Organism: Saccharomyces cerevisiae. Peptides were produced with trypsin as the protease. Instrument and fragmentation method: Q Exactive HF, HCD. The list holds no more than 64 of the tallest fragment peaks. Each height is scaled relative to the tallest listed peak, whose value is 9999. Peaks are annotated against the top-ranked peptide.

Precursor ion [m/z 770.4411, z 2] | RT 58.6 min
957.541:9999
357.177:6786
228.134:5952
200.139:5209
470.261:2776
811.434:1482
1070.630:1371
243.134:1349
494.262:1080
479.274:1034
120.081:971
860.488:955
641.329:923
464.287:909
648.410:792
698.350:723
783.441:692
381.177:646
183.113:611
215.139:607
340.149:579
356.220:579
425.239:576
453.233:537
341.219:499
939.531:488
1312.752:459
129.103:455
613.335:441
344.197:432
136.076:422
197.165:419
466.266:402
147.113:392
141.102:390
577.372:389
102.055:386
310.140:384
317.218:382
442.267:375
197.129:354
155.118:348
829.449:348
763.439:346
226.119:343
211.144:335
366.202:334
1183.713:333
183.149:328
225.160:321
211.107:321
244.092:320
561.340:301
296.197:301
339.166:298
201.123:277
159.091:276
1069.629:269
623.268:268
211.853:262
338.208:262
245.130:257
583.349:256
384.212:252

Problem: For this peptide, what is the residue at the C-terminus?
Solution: That is lysine (K).

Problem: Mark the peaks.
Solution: 147.113 [y1], 317.218 [y3], 464.287 [y4], 577.372 [y5], 648.410 [y6], 763.439 [y7], 860.488 [y8], 957.541 [y9], 479.274 [y9^2+], 1070.630 [y10], 1183.713 [y11], 1312.752 [y12], 228.134 [b2], 357.177 [b3], 470.261 [b4], 583.349 [b5], 129.103 [y1-H2O], 939.531 [y9-H2O], 211.107 [b2-NH3], 339.166 [b3-H2O], 340.149 [b3-NH3], 453.233 [b4-NH3], 200.139 [a2], 442.267 [a4], 183.149 [LP-CO internal], 211.144 [LP internal], 215.139 [IE-CO internal], 243.134 [IE internal], 310.140 [PPD internal], 338.208 [IEL-H2O internal], 356.220 [IEL internal], 381.177 [PPDA internal], 494.262 [PPDAL internal], 641.329 [PPDALF internal], 102.055 [Imm-E], 120.081 [Imm-F]

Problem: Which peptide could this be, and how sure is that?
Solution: NIELLPPDALFGIK, confident

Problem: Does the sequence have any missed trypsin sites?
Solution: No missed cleavages.

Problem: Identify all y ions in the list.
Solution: y1, y3, y4, y5, y6, y7, y8, y9, y10, y11 and y12.